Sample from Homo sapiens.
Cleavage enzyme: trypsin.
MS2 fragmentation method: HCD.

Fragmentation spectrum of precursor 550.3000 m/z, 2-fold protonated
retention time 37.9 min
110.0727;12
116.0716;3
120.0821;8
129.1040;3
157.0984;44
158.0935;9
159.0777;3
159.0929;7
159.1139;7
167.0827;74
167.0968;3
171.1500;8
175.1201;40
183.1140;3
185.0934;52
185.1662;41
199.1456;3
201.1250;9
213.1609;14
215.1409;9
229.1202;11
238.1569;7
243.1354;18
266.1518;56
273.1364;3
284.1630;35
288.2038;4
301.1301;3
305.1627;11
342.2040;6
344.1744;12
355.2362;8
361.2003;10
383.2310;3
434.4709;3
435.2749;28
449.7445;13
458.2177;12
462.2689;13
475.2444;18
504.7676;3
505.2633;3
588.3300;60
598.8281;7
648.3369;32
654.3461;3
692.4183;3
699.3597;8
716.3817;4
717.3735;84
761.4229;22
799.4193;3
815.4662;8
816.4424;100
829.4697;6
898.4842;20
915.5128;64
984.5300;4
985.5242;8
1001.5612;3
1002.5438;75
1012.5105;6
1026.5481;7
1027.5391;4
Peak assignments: y1 = 175.1201; y2 = 361.2003; y3 = 475.2444; y4 = 588.3300; y5 = 717.3735; y6 = 816.4424; y7 = 915.5128; y8 = 1002.5438; b2 = 185.0934; b3 = 284.1630; b4 = 383.2310; y1-NH3 = 158.0935; y2-NH3 = 344.1744; y3-NH3 = 458.2177; y6-NH3 = 799.4193; y7-NH3 = 898.4842; y7-NH3++ = 449.7445; y8-H2O = 984.5300; y8-NH3 = 985.5242; b2-H2O = 167.0827; b3-H2O = 266.1518; a2 = 157.0984; a4 = 355.2362; int. VV-CO = 171.1500; int. VV = 199.1456; int. VQ[Deamidated]-CO = 201.1250; int. Q[Deamidated]L-CO = 215.1409; int. VQ[Deamidated] = 229.1202; int. Q[Deamidated]L = 243.1354; int. NW-CO = 273.1364; int. NW = 301.1301; int. VQ[Deamidated]L = 342.2040; imm. W = 159.0929
Peptide: PSVVQ[Deamidated]LNWR (prob. 99%)
Mods: deamidation on Q5; Formula: C50H78N14O14; Source protein: Olfactomedin-4 (OLFM4, Q6UX06); Residues: 257-265; Taxon: Homo sapiens; Stretches of unproven order: none